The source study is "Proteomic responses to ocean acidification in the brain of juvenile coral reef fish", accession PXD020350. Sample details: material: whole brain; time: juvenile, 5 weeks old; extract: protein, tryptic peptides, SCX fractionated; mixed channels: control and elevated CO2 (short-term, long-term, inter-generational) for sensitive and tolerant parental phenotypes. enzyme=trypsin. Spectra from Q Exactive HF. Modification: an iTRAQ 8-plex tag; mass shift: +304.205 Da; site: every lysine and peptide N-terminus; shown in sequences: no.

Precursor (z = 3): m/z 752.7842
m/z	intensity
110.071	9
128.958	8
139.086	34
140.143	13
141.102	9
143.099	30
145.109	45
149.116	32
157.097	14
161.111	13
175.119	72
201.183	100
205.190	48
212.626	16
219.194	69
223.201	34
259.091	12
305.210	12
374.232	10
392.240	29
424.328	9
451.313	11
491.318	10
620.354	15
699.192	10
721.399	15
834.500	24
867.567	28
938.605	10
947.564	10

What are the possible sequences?
SVETLLEELAFLKR
Match probability: 99%

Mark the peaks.
175.119 = y1, 392.240 = b1, 867.567 = y4, 834.500 = b5, 721.399 = b4, 620.354 = b3, 305.210 = intact tag, 938.605 = y5, 947.564 = b6, 491.318 = b2

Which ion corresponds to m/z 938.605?
m/z: 938.605 | Ion: y5 | Description: the last 5 residues (AFLKR), charge 1+

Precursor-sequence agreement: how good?
The theoretical value, m/z 752.7856, yields a relative error of -1.9 ppm.